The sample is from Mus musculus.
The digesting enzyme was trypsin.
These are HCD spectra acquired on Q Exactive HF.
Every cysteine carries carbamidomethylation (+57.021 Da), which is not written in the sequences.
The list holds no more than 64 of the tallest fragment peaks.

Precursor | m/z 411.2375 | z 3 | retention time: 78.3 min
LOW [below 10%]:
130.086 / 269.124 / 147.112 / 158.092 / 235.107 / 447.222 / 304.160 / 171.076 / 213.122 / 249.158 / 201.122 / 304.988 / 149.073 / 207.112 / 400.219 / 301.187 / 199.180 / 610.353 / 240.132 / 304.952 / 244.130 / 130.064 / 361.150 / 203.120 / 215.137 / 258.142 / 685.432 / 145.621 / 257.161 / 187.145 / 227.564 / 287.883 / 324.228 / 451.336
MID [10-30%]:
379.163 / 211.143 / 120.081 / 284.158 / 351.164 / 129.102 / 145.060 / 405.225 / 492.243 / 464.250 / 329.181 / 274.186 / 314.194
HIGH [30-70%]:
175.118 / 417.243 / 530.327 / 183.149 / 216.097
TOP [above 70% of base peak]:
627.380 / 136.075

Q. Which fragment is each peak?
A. 136.08 imm Y, 145.06 b2, 158.09 y1-NH3, 175.12 y1, 183.15 internal-IP-CO, 207.11 internal-AY-CO, 211.14 internal-IP, 216.10 b3, 235.11 internal-AY, 304.16 y2, 314.19 y5^2, 324.23 internal-LIP, 351.16 a4, 361.15 b4-H2O, 379.16 b4, 400.22 y3-NH3, 417.24 y3, 464.25 a5, 492.24 b5, 530.33 y4, 610.35 y5-NH3, 627.38 y5

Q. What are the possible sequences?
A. SGAYLIPLLER, probability 99%